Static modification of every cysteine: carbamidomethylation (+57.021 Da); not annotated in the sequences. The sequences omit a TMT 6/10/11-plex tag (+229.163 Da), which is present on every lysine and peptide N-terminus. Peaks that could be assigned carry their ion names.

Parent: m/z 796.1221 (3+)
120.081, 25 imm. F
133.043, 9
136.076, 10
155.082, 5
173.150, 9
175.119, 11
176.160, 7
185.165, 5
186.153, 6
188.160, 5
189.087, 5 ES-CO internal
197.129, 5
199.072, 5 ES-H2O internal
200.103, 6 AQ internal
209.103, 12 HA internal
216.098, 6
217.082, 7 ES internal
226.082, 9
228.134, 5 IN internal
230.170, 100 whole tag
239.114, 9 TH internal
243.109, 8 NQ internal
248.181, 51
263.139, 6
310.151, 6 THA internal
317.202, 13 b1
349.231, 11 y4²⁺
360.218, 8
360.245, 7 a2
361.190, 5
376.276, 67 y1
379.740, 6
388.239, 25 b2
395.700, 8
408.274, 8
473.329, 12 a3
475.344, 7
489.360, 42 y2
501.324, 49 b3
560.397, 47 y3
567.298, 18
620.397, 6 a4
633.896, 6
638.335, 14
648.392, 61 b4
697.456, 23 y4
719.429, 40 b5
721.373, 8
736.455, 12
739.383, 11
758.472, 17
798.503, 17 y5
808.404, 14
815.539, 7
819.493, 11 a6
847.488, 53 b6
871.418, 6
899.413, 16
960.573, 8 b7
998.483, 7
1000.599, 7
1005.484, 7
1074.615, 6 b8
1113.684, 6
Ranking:
- SALFAQINQGESITHALK (0.99)
Molecular formula: C101[13C]8H178N26[15N]2O31
Precursor error: +1.0 ppm
Source protein: Adenylyl cyclase-associated protein 1 (Cap1, P40124)
Taxon: Mus musculus
Order not shown by the fragments: Q9-I13

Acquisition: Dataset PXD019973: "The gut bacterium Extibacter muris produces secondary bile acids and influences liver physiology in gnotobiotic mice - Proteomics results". The sample comes from Mus musculus. The sample: material: liver. The digesting enzyme was trypsin. Acquisition instrument: Q Exactive HF.